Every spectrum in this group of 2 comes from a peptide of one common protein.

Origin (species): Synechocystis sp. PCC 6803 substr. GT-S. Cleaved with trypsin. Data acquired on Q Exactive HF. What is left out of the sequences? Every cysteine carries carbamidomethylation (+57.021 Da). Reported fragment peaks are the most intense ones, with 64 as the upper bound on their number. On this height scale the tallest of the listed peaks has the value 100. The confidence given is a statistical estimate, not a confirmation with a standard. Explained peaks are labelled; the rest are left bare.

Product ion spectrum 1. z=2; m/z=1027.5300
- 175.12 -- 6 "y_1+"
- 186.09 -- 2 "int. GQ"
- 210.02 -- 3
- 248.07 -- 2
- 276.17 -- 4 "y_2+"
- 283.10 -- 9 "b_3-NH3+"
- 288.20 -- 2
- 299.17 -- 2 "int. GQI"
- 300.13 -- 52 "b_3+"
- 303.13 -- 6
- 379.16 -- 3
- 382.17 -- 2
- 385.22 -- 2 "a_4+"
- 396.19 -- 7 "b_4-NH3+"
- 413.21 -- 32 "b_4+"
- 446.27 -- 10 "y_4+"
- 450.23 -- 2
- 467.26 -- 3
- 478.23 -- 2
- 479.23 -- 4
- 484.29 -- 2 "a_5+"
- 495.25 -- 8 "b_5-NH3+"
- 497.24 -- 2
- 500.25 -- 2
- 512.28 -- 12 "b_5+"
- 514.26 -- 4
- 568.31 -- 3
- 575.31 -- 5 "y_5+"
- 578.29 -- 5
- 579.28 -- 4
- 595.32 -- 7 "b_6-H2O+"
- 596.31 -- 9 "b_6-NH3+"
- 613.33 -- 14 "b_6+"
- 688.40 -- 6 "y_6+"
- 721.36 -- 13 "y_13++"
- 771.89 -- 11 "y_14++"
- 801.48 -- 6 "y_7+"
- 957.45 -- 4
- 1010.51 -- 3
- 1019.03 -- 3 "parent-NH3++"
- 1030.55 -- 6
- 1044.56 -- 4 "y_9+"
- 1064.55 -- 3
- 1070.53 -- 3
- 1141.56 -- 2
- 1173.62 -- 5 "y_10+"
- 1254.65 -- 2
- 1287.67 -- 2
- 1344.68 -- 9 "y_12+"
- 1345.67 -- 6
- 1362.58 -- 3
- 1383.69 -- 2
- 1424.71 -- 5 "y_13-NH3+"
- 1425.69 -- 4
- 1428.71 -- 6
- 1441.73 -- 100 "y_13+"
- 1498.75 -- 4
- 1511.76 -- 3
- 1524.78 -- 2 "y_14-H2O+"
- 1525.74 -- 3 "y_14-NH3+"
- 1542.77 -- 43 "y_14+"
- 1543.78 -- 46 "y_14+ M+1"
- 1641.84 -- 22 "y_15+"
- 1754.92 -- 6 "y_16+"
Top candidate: NGQIVTPGNEQDILEGITR
Posterior probability: 99%

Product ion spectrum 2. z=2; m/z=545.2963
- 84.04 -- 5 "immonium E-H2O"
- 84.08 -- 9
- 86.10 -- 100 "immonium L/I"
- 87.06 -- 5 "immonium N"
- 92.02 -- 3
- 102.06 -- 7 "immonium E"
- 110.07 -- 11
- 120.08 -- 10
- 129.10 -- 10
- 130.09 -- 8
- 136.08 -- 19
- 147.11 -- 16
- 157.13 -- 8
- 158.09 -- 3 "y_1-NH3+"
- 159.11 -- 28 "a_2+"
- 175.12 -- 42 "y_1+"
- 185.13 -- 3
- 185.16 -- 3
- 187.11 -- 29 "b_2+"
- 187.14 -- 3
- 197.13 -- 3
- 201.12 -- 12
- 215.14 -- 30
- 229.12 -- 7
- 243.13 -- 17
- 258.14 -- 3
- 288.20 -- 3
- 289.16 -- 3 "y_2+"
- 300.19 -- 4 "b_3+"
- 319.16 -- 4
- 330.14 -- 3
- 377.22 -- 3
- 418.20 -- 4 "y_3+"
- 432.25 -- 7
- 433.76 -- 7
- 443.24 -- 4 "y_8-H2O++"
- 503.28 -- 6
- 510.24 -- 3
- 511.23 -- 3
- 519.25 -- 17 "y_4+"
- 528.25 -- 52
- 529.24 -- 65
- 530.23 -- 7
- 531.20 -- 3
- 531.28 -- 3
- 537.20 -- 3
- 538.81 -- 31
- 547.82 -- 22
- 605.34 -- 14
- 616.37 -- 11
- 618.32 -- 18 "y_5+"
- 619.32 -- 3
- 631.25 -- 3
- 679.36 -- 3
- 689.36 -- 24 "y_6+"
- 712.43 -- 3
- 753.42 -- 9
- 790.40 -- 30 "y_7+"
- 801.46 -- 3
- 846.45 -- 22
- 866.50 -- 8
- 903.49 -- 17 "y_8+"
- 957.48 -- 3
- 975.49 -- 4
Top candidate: SVLTAVTENR
Posterior probability: 99%

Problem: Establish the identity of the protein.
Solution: Probable branched-chain-amino-acid aminotransferase (ilvE, P54691).

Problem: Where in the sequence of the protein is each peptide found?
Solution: NGQIVTPGNEQDILEGITR (201-219), SVLTAVTENR (281-290).

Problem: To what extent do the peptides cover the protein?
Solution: Residue count: 29 covered of 305 total (10%).